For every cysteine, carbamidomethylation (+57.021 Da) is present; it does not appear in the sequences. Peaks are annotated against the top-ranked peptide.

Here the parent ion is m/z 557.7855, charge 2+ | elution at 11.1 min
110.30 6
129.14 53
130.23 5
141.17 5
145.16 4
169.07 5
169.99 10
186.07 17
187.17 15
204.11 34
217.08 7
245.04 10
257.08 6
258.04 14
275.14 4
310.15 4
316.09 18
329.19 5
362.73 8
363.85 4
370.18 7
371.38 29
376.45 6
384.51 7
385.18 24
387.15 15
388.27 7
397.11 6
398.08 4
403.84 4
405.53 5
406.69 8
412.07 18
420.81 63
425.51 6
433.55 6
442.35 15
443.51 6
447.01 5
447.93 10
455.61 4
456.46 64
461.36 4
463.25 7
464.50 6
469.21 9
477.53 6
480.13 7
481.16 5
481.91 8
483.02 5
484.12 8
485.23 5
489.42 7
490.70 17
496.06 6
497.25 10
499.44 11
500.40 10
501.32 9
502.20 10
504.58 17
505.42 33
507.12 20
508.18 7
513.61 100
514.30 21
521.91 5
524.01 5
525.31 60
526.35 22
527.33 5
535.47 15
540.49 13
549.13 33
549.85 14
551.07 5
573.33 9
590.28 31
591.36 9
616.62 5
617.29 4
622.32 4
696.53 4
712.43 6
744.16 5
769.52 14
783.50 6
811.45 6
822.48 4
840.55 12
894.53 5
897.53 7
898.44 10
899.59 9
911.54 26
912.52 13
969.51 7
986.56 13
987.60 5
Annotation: 204.11 y2, 275.14 y3, 590.28 y6, 986.56 y10, 525.31 b5, 622.32 b6, 769.52 b7, 840.55 b8, 420.81 b8^2, 911.54 b9, 456.46 b9^2, 513.61 b10^2, 186.07 y2-18, 258.04 y3-17, 329.19 y4-17, 573.33 y6-17, 811.45 y8-17, 969.51 y10-17, 370.18 b4-18, 371.38 b4-17, 822.48 b8-18, 894.53 b9-17, 549.13 parent-18^2, 526.35 b5 iso1, 591.36 y6 iso1, 912.52 b9 iso1, 987.60 y10 iso1
Best hit: KSATHPFAANA
Certainty: very high
Theoretical neutral mass: 1113.5567 Da; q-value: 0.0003; Protein's organism: Methylorubrum extorquens; Neutral mass: 1113.556 Da; Residues whose order the peaks leave open: S2-H5

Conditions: The sample is from Methylorubrum extorquens PA1. Recorded for this sample: strain: PA1; material: bacterial cells. Cleaved with trypsin. Fragmentation by HCD; spectra measured on Orbitrap Fusion. Fragment tolerance: 0.5 m/z.